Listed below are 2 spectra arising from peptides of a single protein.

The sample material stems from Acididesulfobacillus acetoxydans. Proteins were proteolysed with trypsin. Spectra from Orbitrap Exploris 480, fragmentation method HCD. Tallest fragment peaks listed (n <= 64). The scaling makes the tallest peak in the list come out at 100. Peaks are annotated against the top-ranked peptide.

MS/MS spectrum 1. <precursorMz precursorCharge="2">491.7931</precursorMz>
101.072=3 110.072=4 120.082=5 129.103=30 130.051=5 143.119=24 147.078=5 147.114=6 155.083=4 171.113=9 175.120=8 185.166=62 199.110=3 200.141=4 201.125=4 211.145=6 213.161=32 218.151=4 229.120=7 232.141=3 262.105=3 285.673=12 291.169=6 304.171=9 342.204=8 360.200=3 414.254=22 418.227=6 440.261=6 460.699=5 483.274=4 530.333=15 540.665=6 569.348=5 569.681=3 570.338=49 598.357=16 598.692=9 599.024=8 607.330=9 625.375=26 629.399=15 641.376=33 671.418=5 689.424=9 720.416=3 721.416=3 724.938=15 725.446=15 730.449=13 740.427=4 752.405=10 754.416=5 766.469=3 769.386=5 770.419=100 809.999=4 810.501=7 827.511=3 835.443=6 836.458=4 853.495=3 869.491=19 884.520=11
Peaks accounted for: 175.12 [y1]; 232.14 [y2]; 360.20 [y3]; 570.34 [y5]; 285.67 [y5^2]; 641.38 [y6]; 770.42 [y7]; 869.49 [y8]; 213.16 [b2]; 342.20 [b3]; 752.41 [y7-H2O]; 185.17 [a2]; 483.27 [precursor-NH3^2]; 201.13 [VE-CO internal]; 211.15 [PL internal]; 229.12 [VE internal]; 101.07 [immonium Q]
Possible identities:
  IVEAPLQGR (0.99)
Likely co-fragmented peptide: VGPTVAAAVAK/2 at m/z 492.30, with 147.11 [y1]; 218.15 [y2]; 530.33 [y6]; 629.40 [y7]; 730.45 [y8]; 884.52 [y10]

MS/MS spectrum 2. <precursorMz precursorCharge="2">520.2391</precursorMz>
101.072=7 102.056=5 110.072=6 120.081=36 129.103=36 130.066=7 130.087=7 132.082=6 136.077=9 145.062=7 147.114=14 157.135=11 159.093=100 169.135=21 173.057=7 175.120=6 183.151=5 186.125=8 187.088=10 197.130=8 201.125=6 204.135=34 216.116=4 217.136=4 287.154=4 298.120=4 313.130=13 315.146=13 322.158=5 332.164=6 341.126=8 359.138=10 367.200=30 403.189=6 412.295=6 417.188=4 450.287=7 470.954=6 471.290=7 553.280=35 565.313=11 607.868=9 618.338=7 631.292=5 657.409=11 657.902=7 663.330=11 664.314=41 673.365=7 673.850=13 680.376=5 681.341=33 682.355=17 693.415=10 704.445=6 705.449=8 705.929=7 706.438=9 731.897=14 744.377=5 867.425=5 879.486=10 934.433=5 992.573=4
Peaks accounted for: 147.11 [y1]; 204.14 [y2]; 367.20 [y3]; 553.28 [y4]; 681.34 [y5]; 867.43 [y6]; 173.06 [b2]; 359.14 [b3]; 129.10 [y1-H2O]; 130.09 [y1-NH3]; 186.13 [y2-H2O]; 664.31 [y5-NH3]; 341.13 [b3-H2O]; 145.06 [a2]; 287.15 [WQ-CO internal]; 315.15 [WQ internal]; 101.07 [immonium Q]; 136.08 [immonium Y]; 159.09 [immonium W]
Possible identities:
  DGWQWYGK (0.99)

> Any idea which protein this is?
4Fe-4S ferredoxin, iron-sulfur binding domain protein (DEACI_1576, A0A8S0VWI9).

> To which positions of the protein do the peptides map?
DGWQWYGK (156-163), IVEAPLQGR (195-203).

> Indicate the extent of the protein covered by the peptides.
17 of 206 residues, which is 8%.